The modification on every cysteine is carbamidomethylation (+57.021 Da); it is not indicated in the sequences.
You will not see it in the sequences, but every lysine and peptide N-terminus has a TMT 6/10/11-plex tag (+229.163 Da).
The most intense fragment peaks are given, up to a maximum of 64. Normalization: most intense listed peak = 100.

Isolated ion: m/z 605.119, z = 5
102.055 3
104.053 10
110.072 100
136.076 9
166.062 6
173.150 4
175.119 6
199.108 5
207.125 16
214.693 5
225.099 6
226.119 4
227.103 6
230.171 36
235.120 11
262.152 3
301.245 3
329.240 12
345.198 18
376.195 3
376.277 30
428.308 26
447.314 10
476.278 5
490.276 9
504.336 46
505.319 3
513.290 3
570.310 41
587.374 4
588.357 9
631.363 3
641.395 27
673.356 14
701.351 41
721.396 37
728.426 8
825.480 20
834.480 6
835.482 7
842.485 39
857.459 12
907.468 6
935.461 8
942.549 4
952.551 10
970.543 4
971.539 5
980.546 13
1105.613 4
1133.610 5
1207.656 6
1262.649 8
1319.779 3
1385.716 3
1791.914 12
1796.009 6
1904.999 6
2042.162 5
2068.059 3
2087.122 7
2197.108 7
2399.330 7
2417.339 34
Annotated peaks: {"376.277": "y1", "447.314": "y2", "504.336": "y3", "641.395": "y4", "728.426": "y5", "825.480": "y6", "673.356": "y10²⁺", "2087.122": "y15", "345.198": "b1", "513.290": "b3", "570.310": "b4", "701.351": "b5", "935.461": "b7", "1791.914": "b13", "1904.999": "b14", "2068.059": "b15", "2197.108": "b16", "907.468": "a7", "199.108": "internal PE-CO", "207.125": "internal PH-CO", "225.099": "internal SH", "226.119": "internal PAG", "227.103": "internal PE", "235.120": "internal PH", "631.363": "internal TGKD", "857.459": "internal PETGKD", "102.055": "immonium E", "104.053": "immonium M", "110.072": "immonium H", "136.076": "immonium Y", "230.171": "intact tag"}
Assignment: DPAGMPHPETGKDLYEPSHGAK
Match confidence: 0.99
Backbone bonds with an ion: 15 of 21
From protein: Bifunctional 3'-phosphoadenosine 5'-phosphosulfate synthase 1 (PAPSS1, O43252)
Position in protein: 523-544
Taxon: Homo sapiens
Precursor neutral mass: 3020.559 Da

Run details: The specimen is from Homo sapiens. The sample: strain: iPSC line with NKX2-1 GFP and SFTPC tdTomato reporters; material: iPSC-derived alveolar epithelial type 2 cells; genotype: doxycycline-inducible KRAS G12D in AAVS1; extract: whole proteome; tmt mix: doxycycline vs vehicle. Digestion protease: trypsin. Run on Q Exactive HF-X. Where isotope peaks gave a fragment's charge, it was converted to its singly charged m/z.